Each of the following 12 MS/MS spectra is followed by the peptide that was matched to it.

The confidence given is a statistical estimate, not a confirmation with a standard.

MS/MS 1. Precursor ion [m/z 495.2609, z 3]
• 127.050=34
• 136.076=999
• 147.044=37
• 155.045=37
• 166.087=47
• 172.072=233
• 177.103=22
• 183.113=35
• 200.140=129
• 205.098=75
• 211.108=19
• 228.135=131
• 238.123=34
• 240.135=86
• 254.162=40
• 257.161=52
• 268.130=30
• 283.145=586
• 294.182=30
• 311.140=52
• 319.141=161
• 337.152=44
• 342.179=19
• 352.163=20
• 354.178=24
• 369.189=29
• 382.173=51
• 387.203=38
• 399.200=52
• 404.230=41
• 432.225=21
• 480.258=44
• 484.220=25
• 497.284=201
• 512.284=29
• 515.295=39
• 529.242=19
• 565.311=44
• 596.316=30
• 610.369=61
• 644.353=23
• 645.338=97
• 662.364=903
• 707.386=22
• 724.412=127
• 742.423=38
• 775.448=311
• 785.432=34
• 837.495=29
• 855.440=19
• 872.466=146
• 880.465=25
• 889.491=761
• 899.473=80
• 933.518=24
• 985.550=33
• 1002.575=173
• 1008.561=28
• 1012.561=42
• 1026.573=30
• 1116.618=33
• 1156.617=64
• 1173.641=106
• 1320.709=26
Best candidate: YFGNINLPRDKF
Probability: 0.99
Competing matches: none found
Molecular formula: C70H102N18O18
Species: Caenorhabditis elegans
Fragment ions: 166.087 [y1], 294.182 [y2], 565.311 [y4], 662.364 [y5], 775.448 [y6], 889.491 [y7], 1002.575 [y8], 1116.618 [y9], 1173.641 [y10], 1320.709 [y11], 311.140 [b2], 644.353 [y5-H2O], 645.338 [y5-NH3], 872.466 [y7-NH3], 985.550 [y8-NH3], 1156.617 [y10-NH3], 283.145 [a2], 172.072 [GN internal], 177.103 [FG-CO internal], 200.140 [NI-CO internal], 205.098 [FG internal], 228.135 [NI internal], 254.162 [PR internal], 319.141 [FGN internal], 342.179 [NIN internal], 369.189 [PRD internal], 399.200 [GNIN internal], 432.225 [FGNI internal], 497.284 [PRDK internal], 136.076 [immonium Y]

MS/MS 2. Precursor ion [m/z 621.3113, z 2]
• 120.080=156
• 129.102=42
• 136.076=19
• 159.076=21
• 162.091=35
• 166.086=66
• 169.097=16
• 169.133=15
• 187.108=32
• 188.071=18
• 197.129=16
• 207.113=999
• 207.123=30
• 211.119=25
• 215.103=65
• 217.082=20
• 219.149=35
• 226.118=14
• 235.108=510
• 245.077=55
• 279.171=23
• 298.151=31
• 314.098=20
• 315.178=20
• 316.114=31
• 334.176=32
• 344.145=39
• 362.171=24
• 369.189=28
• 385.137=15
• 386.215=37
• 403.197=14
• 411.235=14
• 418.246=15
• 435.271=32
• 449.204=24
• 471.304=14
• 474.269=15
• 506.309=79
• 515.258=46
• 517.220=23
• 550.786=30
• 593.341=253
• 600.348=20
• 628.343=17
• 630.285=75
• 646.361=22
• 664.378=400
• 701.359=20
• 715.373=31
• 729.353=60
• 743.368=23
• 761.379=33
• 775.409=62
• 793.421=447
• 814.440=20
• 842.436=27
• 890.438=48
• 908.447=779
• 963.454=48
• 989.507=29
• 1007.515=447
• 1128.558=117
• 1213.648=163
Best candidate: SFVDEASARIF
Probability: 0.99
Competing matches: none found
Molecular formula: C56H84N14O18
Species: Caenorhabditis elegans
Fragment ions: 166.086 [y1], 279.171 [y2], 435.271 [y3], 506.309 [y4], 593.341 [y5], 664.378 [y6], 793.421 [y7], 908.447 [y8], 1007.515 [y9], 235.108 [b2], 334.176 [b3], 449.204 [b4], 963.454 [b9], 418.246 [y3-NH3], 646.361 [y6-H2O], 775.409 [y7-H2O], 890.438 [y8-H2O], 989.507 [y9-H2O], 207.113 [a2], 159.076 [AS internal], 187.108 [VD-CO internal], 215.103 [VD internal], 217.082 [DE-CO internal], 245.077 [DE internal], 315.178 [SAR internal], 316.114 [DEA internal], 344.145 [VDE internal], 362.171 [FVD internal], 386.215 [ASAR internal], 120.080 [immonium F]

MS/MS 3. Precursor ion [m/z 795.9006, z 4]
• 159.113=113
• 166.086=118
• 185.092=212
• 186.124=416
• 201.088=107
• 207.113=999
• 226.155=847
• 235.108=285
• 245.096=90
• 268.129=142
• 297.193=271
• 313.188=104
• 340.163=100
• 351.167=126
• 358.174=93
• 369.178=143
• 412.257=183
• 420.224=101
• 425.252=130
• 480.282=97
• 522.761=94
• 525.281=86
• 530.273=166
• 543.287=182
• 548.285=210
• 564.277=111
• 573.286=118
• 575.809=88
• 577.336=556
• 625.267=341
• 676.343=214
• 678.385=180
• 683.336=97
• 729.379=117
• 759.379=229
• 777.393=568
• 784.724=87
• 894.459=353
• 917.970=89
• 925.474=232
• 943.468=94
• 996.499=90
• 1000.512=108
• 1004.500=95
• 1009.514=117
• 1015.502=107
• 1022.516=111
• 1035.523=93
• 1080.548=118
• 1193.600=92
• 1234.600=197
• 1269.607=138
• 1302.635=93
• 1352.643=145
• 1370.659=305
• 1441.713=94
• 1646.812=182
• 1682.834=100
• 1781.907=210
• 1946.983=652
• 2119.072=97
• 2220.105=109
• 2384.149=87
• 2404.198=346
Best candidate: SFGKQQTPSTTAPAKQEENKQSETPKSVF
Probability: 0.99
Competing matches: none found
Molecular formula: C137H218N38O49
Species: Caenorhabditis elegans
Fragment ions: 166.086 [y1], 480.282 [y4], 577.336 [y5], 678.385 [y6], 894.459 [y8], 1022.516 [y9], 575.809 [y10 2+], 925.474 [y16 2+], 1946.983 [y17], 1009.514 [y18 2+], 2119.072 [y19], 2220.105 [y20], 2404.198 [y22], 235.108 [b2], 420.224 [b4], 548.285 [b5], 676.343 [b6], 777.393 [b7], 1234.600 [b12], 1302.635 [b24 2+], 1004.500 [y9-H2O], 1000.512 [y18-H2O 2+], 1193.600 [y22-H2O 2+], 530.273 [b5-H2O], 759.379 [b7-H2O], 943.468 [b9-H2O], 522.761 [b10-H2O 2+], 573.286 [b11-H2O 2+], 207.113 [a2], 185.092 [PS internal], 186.124 [GK internal], 226.155 [PK internal], 297.193 [PAK internal], 313.188 [PKS internal], 340.163 [QQT-H2O internal], 358.174 [QQT internal], 412.257 [PKSV internal], 425.252 [PAKQ internal], 683.336 [PAKQEE internal]

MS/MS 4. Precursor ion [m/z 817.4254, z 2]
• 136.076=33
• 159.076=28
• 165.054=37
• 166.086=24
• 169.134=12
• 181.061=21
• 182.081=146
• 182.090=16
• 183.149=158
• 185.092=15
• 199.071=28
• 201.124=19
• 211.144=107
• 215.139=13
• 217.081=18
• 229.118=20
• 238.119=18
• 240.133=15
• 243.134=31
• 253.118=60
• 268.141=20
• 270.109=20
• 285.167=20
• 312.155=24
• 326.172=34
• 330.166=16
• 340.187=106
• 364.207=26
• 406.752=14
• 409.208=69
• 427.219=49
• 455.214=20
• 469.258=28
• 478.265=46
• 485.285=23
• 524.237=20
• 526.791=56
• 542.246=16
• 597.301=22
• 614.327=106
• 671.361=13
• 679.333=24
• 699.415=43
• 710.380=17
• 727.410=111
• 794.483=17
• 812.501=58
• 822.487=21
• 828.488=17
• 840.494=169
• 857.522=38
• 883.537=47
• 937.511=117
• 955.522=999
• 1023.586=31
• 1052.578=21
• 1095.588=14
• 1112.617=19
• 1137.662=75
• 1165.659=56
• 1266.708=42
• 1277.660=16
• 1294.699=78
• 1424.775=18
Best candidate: QRISELLDPLESAY
Probability: 0.99
Competing matches: none found
Molecular formula: C72H116N18O25
Species: Caenorhabditis elegans
Fragment ions: 182.081 [y1], 253.118 [y2], 679.333 [y6], 285.167 [b2], 485.285 [b4], 614.327 [b5], 727.410 [b6], 840.494 [b7], 955.522 [b8], 478.265 [b8 2+], 1052.578 [b9], 526.791 [b9 2+], 1165.659 [b10], 1294.699 [b11], 268.141 [b2-NH3], 597.301 [b5-NH3], 710.380 [b6-NH3], 822.487 [b7-H2O], 937.511 [b8-H2O], 469.258 [b8-H2O 2+], 699.415 [a6], 812.501 [a7], 1137.662 [a10], 1266.708 [a11], 159.076 [SA internal], 183.149 [PL-CO internal], 199.071 [SE-H2O internal], 201.124 [IS internal], 211.144 [PL internal], 215.139 [EL-CO internal], 217.081 [SE internal], 229.118 [LD internal], 243.134 [EL internal], 312.155 [ISE-H2O internal], 326.172 [LDP internal], 330.166 [ISE internal], 340.187 [PLE internal], 427.219 [PLES internal], 455.214 [DPLE internal], 136.076 [immonium Y]

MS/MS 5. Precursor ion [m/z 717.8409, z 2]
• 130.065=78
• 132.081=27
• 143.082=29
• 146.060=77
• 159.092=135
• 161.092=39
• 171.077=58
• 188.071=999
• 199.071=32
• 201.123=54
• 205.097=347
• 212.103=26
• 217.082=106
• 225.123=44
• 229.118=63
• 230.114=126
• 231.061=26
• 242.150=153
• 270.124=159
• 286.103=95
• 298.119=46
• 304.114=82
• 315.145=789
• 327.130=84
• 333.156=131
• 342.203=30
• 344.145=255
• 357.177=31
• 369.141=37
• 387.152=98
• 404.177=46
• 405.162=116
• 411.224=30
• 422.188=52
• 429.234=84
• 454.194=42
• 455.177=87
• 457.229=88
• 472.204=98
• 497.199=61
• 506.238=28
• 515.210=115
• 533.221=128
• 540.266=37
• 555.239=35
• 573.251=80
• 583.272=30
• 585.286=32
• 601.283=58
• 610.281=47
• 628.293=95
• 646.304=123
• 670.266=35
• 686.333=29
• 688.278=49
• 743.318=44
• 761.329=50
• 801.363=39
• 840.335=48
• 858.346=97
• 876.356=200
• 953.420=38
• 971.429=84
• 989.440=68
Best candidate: STDTQLDDIIQW
Probability: 0.99
Competing matches: none found
Molecular formula: C62H95N15O24
Species: Caenorhabditis elegans
Fragment ions: 205.097 [y1], 333.156 [y2], 304.114 [b3], 405.162 [b4], 533.221 [b5], 646.304 [b6], 761.329 [b7], 876.356 [b8], 989.440 [b9], 315.145 [y2-H2O], 171.077 [b2-H2O], 286.103 [b3-H2O], 387.152 [b4-H2O], 515.210 [b5-H2O], 628.293 [b6-H2O], 743.318 [b7-H2O], 858.346 [b8-H2O], 971.429 [b9-H2O], 161.092 [a2], 342.203 [DII internal], 344.145 [LDD internal], 357.177 [QLD internal], 457.229 [LDDI internal], 472.204 [QLDD internal], 159.092 [immonium W]

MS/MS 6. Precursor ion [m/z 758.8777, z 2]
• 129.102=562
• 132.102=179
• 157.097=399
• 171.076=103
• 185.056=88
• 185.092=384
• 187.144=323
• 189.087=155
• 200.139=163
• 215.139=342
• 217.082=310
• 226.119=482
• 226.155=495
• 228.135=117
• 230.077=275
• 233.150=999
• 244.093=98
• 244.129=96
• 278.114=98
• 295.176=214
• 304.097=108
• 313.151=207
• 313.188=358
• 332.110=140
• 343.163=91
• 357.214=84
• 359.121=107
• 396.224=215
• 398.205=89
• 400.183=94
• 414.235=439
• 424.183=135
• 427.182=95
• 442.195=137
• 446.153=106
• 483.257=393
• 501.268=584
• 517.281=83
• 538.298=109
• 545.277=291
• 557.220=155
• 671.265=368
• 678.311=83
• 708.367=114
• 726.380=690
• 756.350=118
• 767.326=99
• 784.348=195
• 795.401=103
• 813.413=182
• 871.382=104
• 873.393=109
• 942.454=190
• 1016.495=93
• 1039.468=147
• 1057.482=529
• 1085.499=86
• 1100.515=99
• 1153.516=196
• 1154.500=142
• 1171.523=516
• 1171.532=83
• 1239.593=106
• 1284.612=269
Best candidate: SPKTSPQSEDNLTL
Probability: 0.99
Competing matches: none found
Molecular formula: C63H105N17O26
Species: Caenorhabditis elegans
Fragment ions: 132.102 [y1], 233.150 [y2], 1016.495 [y9], 185.092 [b2], 313.188 [b3], 414.235 [b4], 501.268 [b5], 726.380 [b7], 813.413 [b8], 942.454 [b9], 1057.482 [b10], 1171.523 [b11], 1284.612 [b12], 215.139 [y2-H2O], 295.176 [b3-H2O], 396.224 [b4-H2O], 483.257 [b5-H2O], 708.367 [b7-H2O], 795.401 [b8-H2O], 398.205 [b8-H2O 2+], 1039.468 [b10-H2O], 1153.516 [b11-H2O], 1154.500 [b11-NH3], 157.097 [a2], 171.076 [TS-H2O internal], 189.087 [TS internal], 200.139 [NL-CO internal], 217.082 [SE internal], 226.119 [PQ internal], 226.155 [PK internal], 228.135 [NL internal], 230.077 [DN internal], 313.151 [SPQ internal], 332.110 [SED internal], 343.163 [DNL internal], 359.121 [EDN internal], 400.183 [SPQS internal], 442.195 [PQSE internal], 446.153 [SEDN internal], 557.220 [PQSED internal], 671.265 [PQSEDN internal]

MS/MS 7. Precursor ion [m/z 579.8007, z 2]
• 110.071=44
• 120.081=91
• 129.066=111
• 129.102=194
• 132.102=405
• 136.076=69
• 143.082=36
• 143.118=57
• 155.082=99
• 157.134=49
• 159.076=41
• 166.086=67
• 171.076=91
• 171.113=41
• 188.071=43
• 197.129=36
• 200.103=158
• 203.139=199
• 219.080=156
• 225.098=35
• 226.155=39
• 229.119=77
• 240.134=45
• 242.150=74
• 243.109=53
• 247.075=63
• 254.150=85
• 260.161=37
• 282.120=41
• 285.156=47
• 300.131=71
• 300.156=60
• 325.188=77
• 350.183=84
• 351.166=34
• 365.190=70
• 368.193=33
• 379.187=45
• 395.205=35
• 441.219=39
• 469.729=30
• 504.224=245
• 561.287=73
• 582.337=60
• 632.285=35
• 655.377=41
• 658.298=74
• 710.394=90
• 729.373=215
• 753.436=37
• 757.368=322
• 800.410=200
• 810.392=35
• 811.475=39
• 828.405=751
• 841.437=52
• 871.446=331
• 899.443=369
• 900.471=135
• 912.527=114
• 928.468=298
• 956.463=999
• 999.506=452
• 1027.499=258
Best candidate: DMTRPGVAAGAL
Probability: 0.99
Competing matches: none found
Molecular formula: C48H83N15O16S
Species: Caenorhabditis elegans
Fragment ions: 132.102 [y1], 203.139 [y2], 260.161 [y3], 655.377 [y8], 811.475 [y9], 912.527 [y10], 247.075 [b2], 504.224 [b4], 658.298 [b6], 757.368 [b7], 379.187 [b7 2+], 828.405 [b8], 899.443 [b9], 956.463 [b10], 1027.499 [b11], 242.150 [y3-H2O], 810.392 [b8-H2O], 441.219 [b9-H2O 2+], 469.729 [b10-H2O 2+], 219.080 [a2], 729.373 [a7], 800.410 [a8], 871.446 [a9], 928.468 [a10], 999.506 [a11], 129.066 [AG internal], 143.082 [AA internal], 143.118 [VA-CO internal], 155.082 [PG internal], 171.113 [VA internal], 200.103 [AAG internal], 254.150 [PGV internal], 325.188 [PGVA internal]

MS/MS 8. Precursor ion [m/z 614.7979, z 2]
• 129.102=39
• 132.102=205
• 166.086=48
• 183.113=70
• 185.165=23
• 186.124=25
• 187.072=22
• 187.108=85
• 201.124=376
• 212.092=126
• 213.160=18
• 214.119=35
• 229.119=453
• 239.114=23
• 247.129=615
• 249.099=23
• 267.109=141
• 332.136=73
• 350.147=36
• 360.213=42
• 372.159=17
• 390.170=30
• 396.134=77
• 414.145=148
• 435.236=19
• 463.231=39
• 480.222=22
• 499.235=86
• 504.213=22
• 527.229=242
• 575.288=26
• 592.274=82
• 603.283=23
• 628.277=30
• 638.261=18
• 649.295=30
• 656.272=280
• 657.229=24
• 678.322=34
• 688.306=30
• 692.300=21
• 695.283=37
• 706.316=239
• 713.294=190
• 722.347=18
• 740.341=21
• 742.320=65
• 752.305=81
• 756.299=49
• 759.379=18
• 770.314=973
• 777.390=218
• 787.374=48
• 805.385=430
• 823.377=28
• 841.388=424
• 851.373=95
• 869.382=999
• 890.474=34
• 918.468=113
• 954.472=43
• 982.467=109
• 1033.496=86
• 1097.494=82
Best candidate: HEM[Oxidation]IEGGVIDL
Probability: 0.99
Competing matches: none found
Molecular formula: C52H85N13O19S
Species: Caenorhabditis elegans
Fragment ions: 132.102 [y1], 247.129 [y2], 360.213 [y3], 267.109 [b2], 414.145 [b3], 527.229 [b4], 656.272 [b5], 713.294 [b6], 770.314 [b7], 869.382 [b8], 982.467 [b9], 1097.494 [b10], 229.119 [y2-H2O], 249.099 [b2-H2O], 350.147 [b3-CH4SO], 396.134 [b3-H2O], 463.231 [b4-CH4SO], 592.274 [b5-CH4SO], 638.261 [b5-H2O], 649.295 [b6-CH4SO], 695.283 [b6-H2O], 706.316 [b7-CH4SO], 752.305 [b7-H2O], 805.385 [b8-CH4SO], 851.373 [b8-H2O], 918.468 [b9-CH4SO], 1033.496 [b10-CH4SO], 239.114 [a2], 499.235 [a4], 628.277 [a5], 742.320 [a7], 841.388 [a8], 954.472 [a9], 185.165 [VI-CO internal], 187.072 [EG internal], 213.160 [VI internal], 214.119 [GGV internal], 372.159 [EM[Oxidation]I-H2O internal], 390.170 [EM[Oxidation]I internal]

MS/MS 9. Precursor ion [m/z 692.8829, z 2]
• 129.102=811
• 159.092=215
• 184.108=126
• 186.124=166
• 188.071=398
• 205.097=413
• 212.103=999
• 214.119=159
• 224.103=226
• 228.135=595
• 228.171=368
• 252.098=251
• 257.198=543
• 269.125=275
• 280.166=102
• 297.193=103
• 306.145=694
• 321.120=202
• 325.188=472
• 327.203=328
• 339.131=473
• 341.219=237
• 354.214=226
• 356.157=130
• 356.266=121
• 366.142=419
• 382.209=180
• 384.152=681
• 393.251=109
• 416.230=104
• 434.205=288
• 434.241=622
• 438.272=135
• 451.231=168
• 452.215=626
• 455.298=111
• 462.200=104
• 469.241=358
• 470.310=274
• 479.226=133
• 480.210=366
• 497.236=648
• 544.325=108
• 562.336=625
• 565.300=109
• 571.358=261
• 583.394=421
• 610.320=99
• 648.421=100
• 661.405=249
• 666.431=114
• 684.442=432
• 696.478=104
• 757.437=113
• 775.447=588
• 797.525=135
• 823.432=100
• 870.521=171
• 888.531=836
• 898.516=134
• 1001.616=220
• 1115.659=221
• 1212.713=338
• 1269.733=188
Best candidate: DGPNIINVKKTW
Probability: 0.99
Competing matches: none found
Molecular formula: C63H101N17O18
Species: Caenorhabditis elegans
Fragment ions: 205.097 [y1], 306.145 [y2], 434.241 [y3], 562.336 [y4], 661.405 [y5], 775.447 [y6], 888.531 [y7], 1001.616 [y8], 1115.659 [y9], 1212.713 [y10], 1269.733 [y11], 384.152 [b4], 497.236 [b5], 610.320 [b6], 823.432 [b8], 416.230 [y3-H2O], 544.325 [y4-H2O], 757.437 [y6-H2O], 870.521 [y7-H2O], 252.098 [b3-H2O], 366.142 [b4-H2O], 479.226 [b5-H2O], 480.210 [b5-NH3], 356.157 [a4], 469.241 [a5], 184.108 [PN-CO internal], 186.124 [NV-CO internal], 212.103 [PN internal], 214.119 [NV internal], 228.135 [NI internal], 228.171 [VK internal], 257.198 [KK internal], 269.125 [GPN internal], 325.188 [PNI internal], 327.203 [INV internal], 341.219 [NII internal], 356.266 [VKK internal], 382.209 [GPNI internal], 438.272 [PNII internal], 455.298 [INVK internal], 470.310 [NVKK internal], 159.092 [immonium W]

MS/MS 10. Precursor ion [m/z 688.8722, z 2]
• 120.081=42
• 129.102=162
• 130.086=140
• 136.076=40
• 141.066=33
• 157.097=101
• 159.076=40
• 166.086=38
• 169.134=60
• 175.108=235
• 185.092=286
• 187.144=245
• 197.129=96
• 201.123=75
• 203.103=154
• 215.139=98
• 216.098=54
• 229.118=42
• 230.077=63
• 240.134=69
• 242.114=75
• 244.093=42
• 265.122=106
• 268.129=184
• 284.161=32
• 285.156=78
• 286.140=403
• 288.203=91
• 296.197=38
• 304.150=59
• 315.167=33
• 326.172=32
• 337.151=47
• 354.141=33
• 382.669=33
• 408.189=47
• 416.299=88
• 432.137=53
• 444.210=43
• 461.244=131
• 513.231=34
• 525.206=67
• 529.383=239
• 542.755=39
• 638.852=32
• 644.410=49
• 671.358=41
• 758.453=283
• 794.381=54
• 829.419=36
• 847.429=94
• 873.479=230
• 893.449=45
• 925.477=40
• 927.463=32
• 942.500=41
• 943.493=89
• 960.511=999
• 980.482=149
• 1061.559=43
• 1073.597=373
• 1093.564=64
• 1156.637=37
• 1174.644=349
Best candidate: TTTLSDNDLKRL
Probability: 0.99
Competing matches: none found
Molecular formula: C57H101N17O22
Fragment ions: 288.203 [y2], 416.299 [y3], 529.383 [y4], 644.410 [y5], 758.453 [y6], 873.479 [y7], 960.511 [y8], 1073.597 [y9], 1174.644 [y10], 203.103 [b2], 304.150 [b3], 942.500 [y8-H2O], 943.493 [y8-NH3], 1156.637 [y10-H2O], 185.092 [b2-H2O], 286.140 [b3-H2O], 175.108 [a2], 187.144 [TL-CO internal], 197.129 [TL-H2O internal], 201.123 [LS internal], 215.139 [TL internal], 229.118 [DL internal], 230.077 [DN internal], 432.137 [SDND internal]

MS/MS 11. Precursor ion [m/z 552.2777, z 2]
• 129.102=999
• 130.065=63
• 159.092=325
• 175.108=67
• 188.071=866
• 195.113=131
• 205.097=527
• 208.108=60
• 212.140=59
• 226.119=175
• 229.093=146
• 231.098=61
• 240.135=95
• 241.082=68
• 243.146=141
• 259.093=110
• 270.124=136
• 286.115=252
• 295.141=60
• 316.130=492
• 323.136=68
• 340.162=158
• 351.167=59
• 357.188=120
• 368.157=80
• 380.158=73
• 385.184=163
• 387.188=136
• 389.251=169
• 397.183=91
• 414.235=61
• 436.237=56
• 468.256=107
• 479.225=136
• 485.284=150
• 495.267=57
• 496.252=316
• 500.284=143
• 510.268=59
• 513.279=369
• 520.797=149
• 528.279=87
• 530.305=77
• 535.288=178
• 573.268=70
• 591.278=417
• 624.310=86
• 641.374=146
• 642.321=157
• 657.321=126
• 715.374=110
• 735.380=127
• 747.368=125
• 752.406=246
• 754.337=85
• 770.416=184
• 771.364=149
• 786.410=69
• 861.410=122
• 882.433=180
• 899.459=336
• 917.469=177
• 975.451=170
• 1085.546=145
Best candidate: KNNGVKEEW
Probability: 0.99
Competing matches: none found
Molecular formula: C48H74N14O16
Species: Caenorhabditis elegans
Fragment ions: 205.097 [y1], 591.278 [y4], 747.368 [y6], 861.410 [y7], 975.451 [y8], 243.146 [b2], 357.188 [b3], 513.279 [b5], 641.374 [b6], 770.416 [b7], 899.459 [b8], 316.130 [y2-H2O], 573.268 [y4-H2O], 479.225 [y8-H2O 2+], 226.119 [b2-NH3], 340.162 [b3-NH3], 397.183 [b4-NH3], 495.267 [b5-H2O], 496.252 [b5-NH3], 752.406 [b7-H2O], 882.433 [b8-NH3], 485.284 [a5], 229.093 [NN internal], 231.098 [EE-CO internal], 241.082 [EE-H2O internal], 259.093 [EE internal], 286.115 [NNG internal], 385.184 [NNGV internal], 387.188 [KEE internal], 414.235 [GVKE internal], 159.092 [immonium W]

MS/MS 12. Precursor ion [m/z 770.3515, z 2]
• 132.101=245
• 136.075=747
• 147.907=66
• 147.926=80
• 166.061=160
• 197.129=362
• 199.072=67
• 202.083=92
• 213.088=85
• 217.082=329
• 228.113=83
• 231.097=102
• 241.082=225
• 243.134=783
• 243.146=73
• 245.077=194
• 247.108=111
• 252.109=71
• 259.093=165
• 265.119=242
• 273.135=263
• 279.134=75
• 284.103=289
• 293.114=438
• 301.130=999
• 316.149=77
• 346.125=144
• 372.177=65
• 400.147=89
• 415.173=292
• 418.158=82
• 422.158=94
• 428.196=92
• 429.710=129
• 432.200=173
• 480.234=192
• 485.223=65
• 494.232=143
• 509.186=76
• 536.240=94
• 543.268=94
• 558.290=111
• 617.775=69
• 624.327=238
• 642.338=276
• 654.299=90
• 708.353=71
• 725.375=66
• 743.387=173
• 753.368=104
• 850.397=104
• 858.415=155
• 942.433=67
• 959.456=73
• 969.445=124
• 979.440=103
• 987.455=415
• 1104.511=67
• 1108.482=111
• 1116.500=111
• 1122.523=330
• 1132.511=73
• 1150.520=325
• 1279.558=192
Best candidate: YHNKVTDEYEEL
Probability: 0.99
Competing matches: none found
Molecular formula: C68H98N16O25
Species: Caenorhabditis elegans
Fragment ions: 132.101 [y1], 301.130 [b2], 415.173 [b3], 543.268 [b4], 642.338 [b5], 743.387 [b6], 858.415 [b7], 429.710 [b7 2+], 987.455 [b8], 494.232 [b8 2+], 1150.520 [b9], 1279.558 [b10], 243.134 [y2-H2O], 372.177 [y3-H2O], 624.327 [b5-H2O], 725.375 [b6-H2O], 969.445 [b8-H2O], 485.223 [b8-H2O 2+], 1132.511 [b9-H2O], 273.135 [a2], 959.456 [a8], 1122.523 [a9], 199.072 [TD-H2O internal], 217.082 [TD internal], 231.097 [EE-CO internal], 241.082 [EE-H2O internal], 243.146 [NK internal], 245.077 [DE internal], 252.109 [HN internal], 259.093 [EE internal], 265.119 [EY-CO internal], 293.114 [EY internal], 316.149 [VTD internal], 346.125 [TDE internal], 422.158 [EYE internal], 509.186 [TDEY internal], 136.075 [immonium Y]

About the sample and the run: The sample derives from Caenorhabditis elegans. Proteolysis was carried out with chymotrypsin.